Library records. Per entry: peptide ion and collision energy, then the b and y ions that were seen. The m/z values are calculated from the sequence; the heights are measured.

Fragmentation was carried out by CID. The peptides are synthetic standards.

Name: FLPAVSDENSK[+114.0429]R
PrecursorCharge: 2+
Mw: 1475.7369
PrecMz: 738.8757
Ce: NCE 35
ms2:
  - [261.160, 1, "b2"]
  - [429.250, 2, "b4"]
  - [504.289, 1, "y3"]
  - [528.318, 5, "b5"]
  - [608.799, 100, "y10^2"]
  - [618.332, 2, "y4"]
  - [665.341, 1, "y11^2"]
  - [730.377, 4, "b7"]
  - [747.374, 2, "y5"]
  - [862.401, 3, "y6"]
  - [949.433, 14, "y7"]
  - [1048.502, 3, "y8"]
  - [1216.592, 4, "y10"]

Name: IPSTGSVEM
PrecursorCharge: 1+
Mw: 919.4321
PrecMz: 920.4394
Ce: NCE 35
ms2:
  - [279.101, 2, "y2"]
  - [298.176, 2, "b3"]
  - [378.169, 5, "y3"]
  - [399.224, 6, "b4"]
  - [456.245, 14, "b5"]
  - [465.201, 3, "y4"]
  - [522.223, 2, "y5"]
  - [543.277, 16, "b6"]
  - [623.271, 24, "y6"]
  - [642.346, 57, "b7"]
  - [710.303, 13, "y7"]
  - [771.388, 100, "b8"]
  - [807.355, 72, "y8"]

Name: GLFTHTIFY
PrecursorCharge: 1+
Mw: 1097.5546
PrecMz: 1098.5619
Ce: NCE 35
ms2:
  - [556.288, 12, "b5"]
  - [657.336, 36, "b6"]
  - [680.340, 10, "y5"]
  - [770.420, 100, "b7"]
  - [781.388, 6, "y6"]
  - [917.488, 100, "b8"]
  - [928.456, 3, "y7"]

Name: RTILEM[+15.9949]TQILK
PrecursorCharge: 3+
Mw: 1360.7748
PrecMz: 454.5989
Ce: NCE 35
ms2:
  - [147.113, 33, "y1"]
  - [260.197, 33, "y2"]
  - [307.187, 33, "b5^2"]
  - [371.240, 83, "b3"]
  - [373.281, 17, "y3"]
  - [375.215, 33, "y6^2"]
  - [380.705, 17, "b6^2"]
  - [431.229, 17, "b7^2"]
  - [439.736, 33, "y7^2"]
  - [484.324, 100, "b4"]
  - [495.258, 17, "b8^2"]
  - [551.800, 83, "b9^2"]
  - [602.387, 33, "y5"]
  - [608.342, 83, "b10^2"]
  - [613.367, 50, "b5"]
  - [749.423, 33, "y6"]

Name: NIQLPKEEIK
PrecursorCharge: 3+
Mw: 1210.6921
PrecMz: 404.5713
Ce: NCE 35
ms2:
  - [228.134, 8, "b2"]
  - [260.197, 6, "y2"]
  - [356.193, 2, "b3"]
  - [372.219, 5, "y6^2"]
  - [428.761, 10, "y7^2"]
  - [476.759, 4, "b8^2"]
  - [492.790, 100, "y8^2"]
  - [549.332, 14, "y9^2"]

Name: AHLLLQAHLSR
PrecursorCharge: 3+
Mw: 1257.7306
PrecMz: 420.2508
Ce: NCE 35
ms2:
  - [209.103, 23, "b2"]
  - [256.651, 4, "y4^2"]
  - [262.151, 4, "y2"]
  - [292.169, 2, "y5^2"]
  - [322.187, 10, "b3"]
  - [356.198, 2, "y6^2"]
  - [375.235, 7, "y3"]
  - [412.741, 13, "y7^2"]
  - [435.271, 2, "b4"]
  - [442.759, 4, "b8^2"]
  - [469.283, 28, "y8^2"]
  - [512.294, 7, "y4"]
  - [525.825, 100, "y9^2"]
  - [548.355, 2, "b5"]
  - [583.331, 7, "y5"]
  - [676.414, 2, "b6"]
  - [711.390, 4, "y6"]
  - [747.451, 1, "b7"]
  - [824.474, 3, "y7"]

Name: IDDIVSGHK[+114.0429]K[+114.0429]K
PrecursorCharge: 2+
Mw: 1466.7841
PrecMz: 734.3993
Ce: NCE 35
ms2:
  - [229.118, 4, "b2"]
  - [344.145, 45, "b3"]
  - [389.251, 11, "y2"]
  - [413.238, 6, "y5^2"]
  - [457.229, 26, "b4"]
  - [506.288, 27, "y7^2"]
  - [556.298, 9, "b5"]
  - [562.830, 37, "y8^2"]
  - [620.344, 97, "y9^2"]
  - [631.389, 27, "y3"]
  - [643.330, 3, "b6"]
  - [661.347, 37, "b10^2"]
  - [677.857, 78, "y10^2"]
  - [700.351, 1, "b7"]
  - [768.448, 18, "y4"]
  - [825.469, 41, "y5"]
  - [837.410, 12, "b8"]
  - [912.501, 100, "y6"]
  - [1011.569, 46, "y7"]
  - [1079.548, 9, "b9"]
  - [1124.653, 1, "y8"]
  - [1239.680, 2, "y9"]
  - [1321.686, 9, "b10"]

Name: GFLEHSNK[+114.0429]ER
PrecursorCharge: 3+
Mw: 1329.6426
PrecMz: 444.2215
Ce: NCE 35
ms2:
  - [205.097, 8, "b2"]
  - [273.653, 2, "y3^2"]
  - [304.162, 1, "y2"]
  - [318.181, 1, "b3"]
  - [507.242, 16, "y7^2"]
  - [514.251, 1, "b8^2"]
  - [546.299, 3, "y3"]
  - [563.784, 100, "y8^2"]
  - [637.318, 1, "y9^2"]
  - [747.374, 1, "y5"]

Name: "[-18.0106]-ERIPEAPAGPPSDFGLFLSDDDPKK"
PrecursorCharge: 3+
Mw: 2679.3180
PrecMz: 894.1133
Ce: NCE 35
ms2:
  - [268.140, 6, "b2"]
  - [339.682, 1, "b6^2"]
  - [372.261, 45, "y3"]
  - [381.224, 15, "b3"]
  - [423.727, 2, "b8^2"]
  - [452.238, 1, "b9^2"]
  - [459.232, 2, "y8^2"]
  - [478.277, 1, "b4"]
  - [487.287, 15, "y4"]
  - [500.764, 1, "b10^2"]
  - [532.767, 5, "y9^2"]
  - [589.309, 5, "y10^2"]
  - [602.314, 19, "y5"]
  - [607.320, 37, "b5"]
  - [617.819, 4, "y11^2"]
  - [650.320, 8, "b13^2"]
  - [678.357, 100, "b6"]
  - [691.354, 18, "y12^2"]
  - [717.341, 19, "y6"]
  - [723.854, 2, "b14^2"]
  - [748.867, 3, "y13^2"]
  - [752.365, 20, "b15^2"]
  - [775.410, 4, "b7"]
  - [792.383, 2, "y14^2"]
  - [804.373, 76, "y7"]
  - [808.907, 7, "b16^2"]
  - [840.909, 3, "y15^2"]
  - [846.447, 57, "b8"]
  - [882.441, 4, "b17^2"]
  - [903.468, 69, "b9"]
  - [917.457, 61, "y8"]
  - [938.983, 1, "b18^2"]
  - [953.465, 2, "y18^2"]
  - [982.499, 5, "b19^2"]
  - [1000.521, 4, "b10"]
  - [1001.991, 43, "y19^2"]
  - [1037.510, 17, "y20^2"]
  - [1040.013, 2, "b20^2"]
  - [1064.526, 64, "y9"]
  - [1097.574, 1, "b11"]
  - [1150.558, 12, "y22^2"]
  - [1155.040, 1, "b22^2"]
  - [1177.610, 12, "y10"]
  - [1184.606, 6, "b12"]
  - [1207.100, 6, "y23^2"]
  - [1234.631, 23, "y11"]
  - [1299.633, 25, "b13"]
  - [1381.700, 9, "y12"]
  - [1446.701, 10, "b14"]
  - [1496.727, 3, "y13"]
  - [1503.723, 24, "b15"]
  - [1583.759, 2, "y14"]
  - [1616.807, 20, "b16"]
  - [1680.812, 6, "y15"]
  - [1763.875, 5, "b17"]
  - [1777.864, 1, "y16"]
  - [1876.959, 1, "b18"]